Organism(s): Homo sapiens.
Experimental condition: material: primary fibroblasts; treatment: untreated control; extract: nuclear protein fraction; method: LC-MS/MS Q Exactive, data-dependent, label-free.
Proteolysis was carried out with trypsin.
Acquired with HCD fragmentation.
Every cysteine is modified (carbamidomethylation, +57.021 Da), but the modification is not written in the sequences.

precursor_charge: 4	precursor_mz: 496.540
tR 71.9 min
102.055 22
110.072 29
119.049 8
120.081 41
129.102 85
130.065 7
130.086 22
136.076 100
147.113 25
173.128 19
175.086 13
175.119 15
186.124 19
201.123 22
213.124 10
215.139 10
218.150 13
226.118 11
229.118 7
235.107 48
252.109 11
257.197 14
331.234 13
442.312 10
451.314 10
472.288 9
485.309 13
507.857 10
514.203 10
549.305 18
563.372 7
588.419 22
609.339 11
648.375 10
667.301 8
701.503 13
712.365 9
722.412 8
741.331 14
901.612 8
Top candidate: DFNHINVELSLLGKKKK
Confidence in the match: high
Modifications: none
Source protein: Large ribosomal subunit protein uL6 (RPL9, P32969)
Residues: 37-53
Stretches of unproven order: D1-H4, I5-N6, V7-E8, S10-L11, G13-K16
Peak assignments:
102.055 22 imm. E
110.072 29 imm. H
119.049 8 n/a
120.081 41 imm. F
129.102 85 y1-H2O
130.065 7 n/a
130.086 22 y1-NH3
136.076 100 n/a
147.113 25 y1
173.128 19 n/a
175.086 13 n/a
175.119 15 n/a
186.124 19 n/a
201.123 22 n/a
213.124 10 n/a
215.139 10 n/a
218.150 13 n/a
226.118 11 n/a
229.118 7 n/a
235.107 48 a2
252.109 11 n/a
257.197 14 y2-H2O
331.234 13 n/a
442.312 10 y8-H2O 2+
451.314 10 y8 2+
472.288 9 n/a
485.309 13 n/a
507.857 10 y9 2+
514.203 10 b4
549.305 18 n/a
563.372 7 y10-H2O 2+
588.419 22 y5
609.339 11 n/a
648.375 10 n/a
667.301 8 n/a
701.503 13 y6
712.365 9 n/a
722.412 8 n/a
741.331 14 b6
901.612 8 y8